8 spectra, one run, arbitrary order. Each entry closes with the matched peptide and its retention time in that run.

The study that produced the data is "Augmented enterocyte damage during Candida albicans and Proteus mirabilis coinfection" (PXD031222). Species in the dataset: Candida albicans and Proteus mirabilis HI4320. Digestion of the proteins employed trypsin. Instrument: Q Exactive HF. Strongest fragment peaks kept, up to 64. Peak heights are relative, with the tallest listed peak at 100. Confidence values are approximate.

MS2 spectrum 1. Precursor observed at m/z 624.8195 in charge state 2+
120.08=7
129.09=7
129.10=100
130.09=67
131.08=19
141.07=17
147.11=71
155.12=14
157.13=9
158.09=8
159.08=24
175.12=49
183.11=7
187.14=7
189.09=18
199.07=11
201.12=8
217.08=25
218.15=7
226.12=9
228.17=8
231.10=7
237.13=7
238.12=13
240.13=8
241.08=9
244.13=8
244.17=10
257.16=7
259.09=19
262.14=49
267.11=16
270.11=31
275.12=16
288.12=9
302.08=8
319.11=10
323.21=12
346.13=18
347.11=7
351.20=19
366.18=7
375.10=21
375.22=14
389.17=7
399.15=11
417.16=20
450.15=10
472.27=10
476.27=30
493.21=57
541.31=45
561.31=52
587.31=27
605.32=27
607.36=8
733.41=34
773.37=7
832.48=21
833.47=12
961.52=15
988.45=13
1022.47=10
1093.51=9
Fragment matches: 147.11 -> y1, 262.14 -> y2, 375.22 -> y3, 476.27 -> y4, 605.32 -> y5, 733.41 -> y6, 832.48 -> y7, 961.52 -> y8, 159.08 -> b2, 288.12 -> b3, 417.16 -> b4, 773.37 -> b7, 129.10 -> y1-H2O, 130.09 -> y1-NH3, 244.13 -> y2-H2O, 587.31 -> y5-H2O, 141.07 -> b2-H2O, 270.11 -> b3-H2O, 399.15 -> b4-H2O, 131.08 -> a2, 389.17 -> a4, 189.09 -> int. SE-CO, 199.07 -> int. SE-H2O, 217.08 -> int. SE, 228.17 -> int. VK, 231.10 -> int. ET, 241.08 -> int. EE-H2O, 259.09 -> int. EE, 346.13 -> int. SEE
What it could be:
  ASEEVKETLDK 0.99
Elution time: 19.6 minutes

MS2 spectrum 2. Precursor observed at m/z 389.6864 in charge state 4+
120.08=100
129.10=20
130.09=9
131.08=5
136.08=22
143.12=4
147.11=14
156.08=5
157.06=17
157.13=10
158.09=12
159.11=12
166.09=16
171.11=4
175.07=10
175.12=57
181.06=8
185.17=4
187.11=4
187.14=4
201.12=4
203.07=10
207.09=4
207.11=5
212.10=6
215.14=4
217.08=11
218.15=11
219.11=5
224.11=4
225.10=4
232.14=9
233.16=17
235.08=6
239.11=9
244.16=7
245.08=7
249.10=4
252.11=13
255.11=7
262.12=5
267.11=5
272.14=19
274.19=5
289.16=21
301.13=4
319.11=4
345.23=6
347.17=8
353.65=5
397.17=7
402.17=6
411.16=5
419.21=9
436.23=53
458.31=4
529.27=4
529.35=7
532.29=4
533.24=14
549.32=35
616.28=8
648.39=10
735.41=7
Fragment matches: 175.12 -> y1, 289.16 -> y2, 436.23 -> y3, 549.32 -> y4, 648.39 -> y5, 735.41 -> y6, 203.07 -> b2, 411.16 -> b7(2+), 158.09 -> y1-NH3, 272.14 -> y2-NH3, 419.21 -> y3-NH3, 532.29 -> y4-NH3, 175.07 -> a2, 159.11 -> int. SV-CO, 187.11 -> int. SV, 207.09 -> int. HS-H2O, 217.08 -> int. DE-CO, 224.11 -> int. HN-CO, 225.10 -> int. HS, 239.11 -> int. TH, 245.08 -> int. DE, 252.11 -> int. HN, 262.12 -> int. FN, 120.08 -> immonium F
What it could be:
  SDETHNHSVLFNR 0.99
Elution time: 22.6 minutes

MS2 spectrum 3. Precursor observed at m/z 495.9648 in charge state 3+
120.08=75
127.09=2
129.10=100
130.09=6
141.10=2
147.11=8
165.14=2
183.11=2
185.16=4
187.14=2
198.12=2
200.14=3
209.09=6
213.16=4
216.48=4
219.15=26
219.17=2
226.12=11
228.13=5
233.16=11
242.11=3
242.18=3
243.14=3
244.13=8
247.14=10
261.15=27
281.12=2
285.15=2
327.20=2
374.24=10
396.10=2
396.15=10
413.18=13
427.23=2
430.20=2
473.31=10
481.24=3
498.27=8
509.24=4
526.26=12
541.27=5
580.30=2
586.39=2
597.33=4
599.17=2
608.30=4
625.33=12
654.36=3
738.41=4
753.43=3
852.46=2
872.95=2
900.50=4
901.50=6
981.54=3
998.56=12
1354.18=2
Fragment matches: 147.11 -> y1, 261.15 -> y2, 374.24 -> y3, 473.31 -> y4, 586.39 -> y5, 901.50 -> y9, 998.56 -> y10, 247.14 -> b2, 900.50 -> b9, 129.10 -> y1-H2O, 130.09 -> y1-NH3, 243.14 -> y2-H2O, 244.13 -> y2-NH3, 981.54 -> y10-NH3, 219.15 -> a2, 185.16 -> int. IV-CO, 200.14 -> int. NI-CO, 213.16 -> int. IV, 228.13 -> int. NI, 242.11 -> int. PGS, 242.18 -> int. IK, 285.15 -> int. GNI, 327.20 -> int. NIV, 413.18 -> int. PGSGN, 526.26 -> int. PGSGNI, 120.08 -> immonium F
What it could be:
  VFIKPGSGNIVINK 0.99
Elution time: 54.7 minutes

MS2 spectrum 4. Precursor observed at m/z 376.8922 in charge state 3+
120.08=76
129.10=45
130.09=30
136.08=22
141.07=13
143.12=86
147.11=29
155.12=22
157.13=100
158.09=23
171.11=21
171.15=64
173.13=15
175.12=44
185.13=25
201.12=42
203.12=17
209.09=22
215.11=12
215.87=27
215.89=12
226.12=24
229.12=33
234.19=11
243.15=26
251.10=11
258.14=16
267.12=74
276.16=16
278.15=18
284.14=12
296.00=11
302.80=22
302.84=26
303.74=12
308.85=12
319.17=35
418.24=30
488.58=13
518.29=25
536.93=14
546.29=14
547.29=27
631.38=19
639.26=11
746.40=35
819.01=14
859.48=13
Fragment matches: 147.11 -> y1, 276.16 -> y2, 518.29 -> y4, 631.38 -> y5, 746.40 -> y6, 859.48 -> y7, 129.10 -> y1-H2O, 130.09 -> y1-NH3, 258.14 -> y2-H2O, 171.15 -> a2
What it could be:
  VVALDINKEK 0.99
Elution time: 26.5 minutes

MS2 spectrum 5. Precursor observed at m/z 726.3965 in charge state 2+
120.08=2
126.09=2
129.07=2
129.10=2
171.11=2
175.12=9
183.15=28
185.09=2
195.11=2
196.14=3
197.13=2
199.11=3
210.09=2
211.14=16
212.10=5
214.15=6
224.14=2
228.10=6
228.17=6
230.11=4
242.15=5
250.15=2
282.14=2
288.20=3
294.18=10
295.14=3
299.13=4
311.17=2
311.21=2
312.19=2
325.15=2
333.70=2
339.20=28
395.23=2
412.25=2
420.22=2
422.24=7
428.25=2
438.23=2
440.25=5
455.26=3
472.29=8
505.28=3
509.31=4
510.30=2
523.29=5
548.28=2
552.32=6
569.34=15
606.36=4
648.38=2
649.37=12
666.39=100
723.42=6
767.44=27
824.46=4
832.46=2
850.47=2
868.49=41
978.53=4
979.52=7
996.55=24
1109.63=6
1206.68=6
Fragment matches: 175.12 -> y1, 288.20 -> y2, 472.29 -> y4, 569.34 -> y5, 666.39 -> y6, 767.44 -> y7, 868.49 -> y8, 996.55 -> y9, 1109.63 -> y10, 1206.68 -> y11, 455.26 -> y4-NH3, 552.32 -> y5-NH3, 648.38 -> y6-H2O, 649.37 -> y6-NH3, 850.47 -> y8-H2O, 978.53 -> y9-H2O, 979.52 -> y9-NH3, 228.10 -> b3-H2O, 325.15 -> b4-H2O, 438.23 -> b5-H2O, 171.11 -> int. TP-CO, 183.15 -> int. PL-CO, 185.09 -> int. PS, 195.11 -> int. PP, 199.11 -> int. TP, 211.14 -> int. PL, 212.10 -> int. QT-H2O, 214.15 -> int. LQ-CO, 230.11 -> int. QT, 242.15 -> int. LQ, 282.14 -> int. PPS, 294.18 -> int. TPL-H2O, 312.19 -> int. TPL, 339.20 -> int. PLQ, 395.23 -> int. PPSI, 440.25 -> int. TPLQ
What it could be:
  GSTPLQTTPPPSIR 0.99
Elution time: 50.5 minutes

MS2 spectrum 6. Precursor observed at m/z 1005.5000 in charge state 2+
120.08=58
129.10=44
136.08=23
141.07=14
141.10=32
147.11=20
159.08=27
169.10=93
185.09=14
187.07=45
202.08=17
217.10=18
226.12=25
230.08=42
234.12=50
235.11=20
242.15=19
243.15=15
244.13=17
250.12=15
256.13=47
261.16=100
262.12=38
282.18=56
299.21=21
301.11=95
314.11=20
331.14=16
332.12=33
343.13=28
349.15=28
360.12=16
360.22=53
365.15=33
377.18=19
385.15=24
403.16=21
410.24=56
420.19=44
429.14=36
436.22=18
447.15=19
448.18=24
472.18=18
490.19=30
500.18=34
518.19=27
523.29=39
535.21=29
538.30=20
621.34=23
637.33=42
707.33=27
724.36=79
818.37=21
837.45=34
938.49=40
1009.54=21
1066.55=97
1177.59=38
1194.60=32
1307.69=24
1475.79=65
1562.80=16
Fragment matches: 147.11 -> y1, 261.16 -> y2, 360.22 -> y3, 523.29 -> y4, 637.33 -> y5, 724.36 -> y6, 837.45 -> y7, 938.49 -> y8, 1009.54 -> y9, 1066.55 -> y10, 1194.60 -> y11, 1307.69 -> y12, 1475.79 -> y14, 187.07 -> b2, 301.11 -> b3, 448.18 -> b4, 535.21 -> b5, 129.10 -> y1-H2O, 243.15 -> y2-H2O, 244.13 -> y2-NH3, 707.33 -> y6-NH3, 1177.59 -> y11-NH3, 518.19 -> b5-NH3, 159.08 -> a2, 420.19 -> a4, 141.10 -> int. PA-CO, 169.10 -> int. PA, 185.09 -> int. SP, 202.08 -> int. SN, 217.10 -> int. FS-H2O, 230.08 -> int. DN, 234.12 -> int. NF-CO, 235.11 -> int. FS, 242.15 -> int. LQ, 256.13 -> int. SPA, 262.12 -> int. NF, 282.18 -> int. PAL, 331.14 -> int. NFS-H2O, 349.15 -> int. NFS, 365.15 -> int. SNY, 377.18 -> int. NYV, 410.24 -> int. PALQ, 538.30 -> int. PALQGA, 120.08 -> immonium F, 136.08 -> immonium Y
What it could be:
  ADNFSPALQGATLSNYVNK 0.99
Elution time: 122.2 minutes

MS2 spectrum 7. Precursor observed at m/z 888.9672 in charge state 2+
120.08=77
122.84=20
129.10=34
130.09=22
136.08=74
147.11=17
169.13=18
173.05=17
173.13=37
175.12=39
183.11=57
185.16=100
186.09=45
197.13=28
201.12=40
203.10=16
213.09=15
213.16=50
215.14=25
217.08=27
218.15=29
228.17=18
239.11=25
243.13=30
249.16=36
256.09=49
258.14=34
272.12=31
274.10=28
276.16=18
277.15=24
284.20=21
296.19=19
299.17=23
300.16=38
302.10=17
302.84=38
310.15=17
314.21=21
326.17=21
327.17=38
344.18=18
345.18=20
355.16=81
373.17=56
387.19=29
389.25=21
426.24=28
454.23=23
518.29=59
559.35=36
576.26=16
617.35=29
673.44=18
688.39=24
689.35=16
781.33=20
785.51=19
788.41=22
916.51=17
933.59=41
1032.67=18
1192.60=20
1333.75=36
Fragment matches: 147.11 -> y1, 276.16 -> y2, 518.29 -> y4, 617.35 -> y5, 688.39 -> y6, 916.51 -> y8, 1192.60 -> y10, 272.12 -> b3, 373.17 -> b4, 130.09 -> y1-NH3, 258.14 -> y2-H2O, 387.19 -> y3-H2O, 355.16 -> b4-H2O, 454.23 -> b5-H2O, 129.10 -> a2, 256.09 -> int. GDT-H2O, 274.10 -> int. GDT, 284.20 -> int. LAV, 296.19 -> int. TVL-H2O, 300.16 -> int. DLA, 314.21 -> int. TVL, 120.08 -> immonium F
What it could be:
  VGDTVLEFDLAVLEEK 0.99
Elution time: 172.4 minutes

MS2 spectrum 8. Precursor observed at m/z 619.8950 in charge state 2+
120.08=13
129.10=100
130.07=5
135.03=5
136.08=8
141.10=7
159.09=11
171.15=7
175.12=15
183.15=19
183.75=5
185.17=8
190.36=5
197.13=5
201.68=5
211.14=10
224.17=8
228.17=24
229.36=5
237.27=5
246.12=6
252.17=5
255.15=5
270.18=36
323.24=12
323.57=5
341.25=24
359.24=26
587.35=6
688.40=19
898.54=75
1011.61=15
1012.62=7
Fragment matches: 175.12 -> y1, 359.24 -> y3, 587.35 -> y5, 688.40 -> y6, 898.54 -> y8, 228.17 -> b2, 341.25 -> b3, 211.14 -> b2-NH3, 323.24 -> b3-H2O
What it could be:
  VKLPLTIDALR 0.99
Elution time: 108.5 minutes